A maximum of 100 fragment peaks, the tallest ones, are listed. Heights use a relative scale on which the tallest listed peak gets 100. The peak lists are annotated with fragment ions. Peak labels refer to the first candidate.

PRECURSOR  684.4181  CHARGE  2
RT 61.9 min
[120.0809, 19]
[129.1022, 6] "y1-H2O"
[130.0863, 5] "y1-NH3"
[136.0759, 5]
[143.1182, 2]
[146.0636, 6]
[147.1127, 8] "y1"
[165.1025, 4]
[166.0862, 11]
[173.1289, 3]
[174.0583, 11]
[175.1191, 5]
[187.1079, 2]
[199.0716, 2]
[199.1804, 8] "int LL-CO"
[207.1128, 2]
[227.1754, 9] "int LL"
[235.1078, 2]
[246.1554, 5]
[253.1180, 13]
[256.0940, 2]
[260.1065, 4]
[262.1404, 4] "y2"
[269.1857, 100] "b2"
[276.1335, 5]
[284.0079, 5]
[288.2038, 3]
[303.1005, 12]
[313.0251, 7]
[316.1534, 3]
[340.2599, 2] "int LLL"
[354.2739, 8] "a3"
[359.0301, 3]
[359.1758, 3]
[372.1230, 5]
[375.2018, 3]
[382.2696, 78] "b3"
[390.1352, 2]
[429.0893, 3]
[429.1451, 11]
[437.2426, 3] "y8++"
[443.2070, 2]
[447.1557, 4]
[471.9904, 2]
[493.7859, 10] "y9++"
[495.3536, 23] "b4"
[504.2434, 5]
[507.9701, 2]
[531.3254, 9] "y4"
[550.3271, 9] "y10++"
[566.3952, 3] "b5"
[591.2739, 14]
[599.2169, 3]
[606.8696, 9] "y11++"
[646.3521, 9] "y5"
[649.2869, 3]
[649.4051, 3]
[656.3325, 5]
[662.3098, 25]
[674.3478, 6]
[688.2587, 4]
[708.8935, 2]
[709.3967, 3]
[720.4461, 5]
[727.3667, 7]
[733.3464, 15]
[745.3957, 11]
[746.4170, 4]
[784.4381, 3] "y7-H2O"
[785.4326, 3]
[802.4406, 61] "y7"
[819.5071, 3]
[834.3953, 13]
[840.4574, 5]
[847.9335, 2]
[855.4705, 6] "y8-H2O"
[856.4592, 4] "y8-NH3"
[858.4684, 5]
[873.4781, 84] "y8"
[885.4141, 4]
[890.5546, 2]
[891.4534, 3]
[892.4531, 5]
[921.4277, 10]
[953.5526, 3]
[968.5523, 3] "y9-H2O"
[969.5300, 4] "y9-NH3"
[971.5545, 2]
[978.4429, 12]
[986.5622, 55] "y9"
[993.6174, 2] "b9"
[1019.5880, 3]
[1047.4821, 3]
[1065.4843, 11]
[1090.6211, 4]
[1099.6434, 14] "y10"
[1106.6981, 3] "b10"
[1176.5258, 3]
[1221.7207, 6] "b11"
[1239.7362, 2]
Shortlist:
1) [Acetyl]-LLLLAGVDRLDK 99%
Modified residues: acetylation on the N-terminus
Monoisotopic mass: 1366.8184 Da
Precursor error: +2.4 ppm
Organism: Homo sapiens
Order taken from the database: G6-V7

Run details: This one is from Homo sapiens. Peptides were produced with trypsin as the protease. The method of fragmentation was HCD.